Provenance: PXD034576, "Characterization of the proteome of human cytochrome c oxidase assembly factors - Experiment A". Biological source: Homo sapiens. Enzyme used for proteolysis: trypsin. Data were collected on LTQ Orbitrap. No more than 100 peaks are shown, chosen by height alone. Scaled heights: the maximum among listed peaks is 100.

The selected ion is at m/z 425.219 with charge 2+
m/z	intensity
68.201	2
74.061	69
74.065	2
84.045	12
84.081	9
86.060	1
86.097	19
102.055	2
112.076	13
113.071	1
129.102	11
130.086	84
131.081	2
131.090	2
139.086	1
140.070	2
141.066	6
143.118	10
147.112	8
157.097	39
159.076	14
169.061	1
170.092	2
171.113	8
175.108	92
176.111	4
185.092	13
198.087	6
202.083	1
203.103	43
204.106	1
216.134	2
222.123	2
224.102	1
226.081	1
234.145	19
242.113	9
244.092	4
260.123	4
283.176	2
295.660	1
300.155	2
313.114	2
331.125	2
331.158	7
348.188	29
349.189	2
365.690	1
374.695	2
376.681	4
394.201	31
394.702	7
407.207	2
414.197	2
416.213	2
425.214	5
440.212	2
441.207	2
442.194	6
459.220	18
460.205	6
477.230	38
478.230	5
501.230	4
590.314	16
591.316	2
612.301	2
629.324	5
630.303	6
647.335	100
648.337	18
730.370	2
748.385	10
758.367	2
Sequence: TTGIENSK (0.99)
Molecular formula: C34H60N10O15
Theoretical neutral mass: 848.4240 Da
Share of listed intensity explained: 84%
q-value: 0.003
Observed mass: 848.423 Da
Cleavage: one end was not made by the enzyme
Residues whose order the peaks leave open: none
Ions assigned:
147.11  y1
234.15  y2
348.19  y3
477.23  y4
590.31  y5
295.66  y5(2+)
647.34  y6
748.39  y7
374.70  y7(2+)
203.10  b2
260.12  b3
129.10  y1-H2O
130.09  y1-NH3
216.13  y2-H2O
331.16  y3-NH3
459.22  y4-H2O
460.21  y4-NH3
629.32  y6-H2O
630.30  y6-NH3
730.37  y7-H2O
365.69  y7-H2O(2+)
185.09  b2-H2O
242.11  b3-H2O
74.06  a1
175.11  a2
416.21  parent-H2O(2+)
131.08  internal-TG-CO
141.07  internal-TG-H2O
143.12  internal-GI-CO
159.08  internal-TG
171.11  internal-GI
202.08  internal-NS
226.08  internal-EN-H2O
244.09  internal-EN
300.16  internal-GIE
313.11  internal-ENS-H2O
331.13  internal-ENS
414.20  internal-GIEN
84.05  immonium E-H2O
84.08  immonium K-NH3
86.10  immonium L/I
102.06  immonium E
131.09  y1-NH3 M+1
176.11  a2 M+1
204.11  b2 M+1
349.19  y3 M+1
478.23  y4 M+1
591.32  y5 M+1
648.34  y6 M+1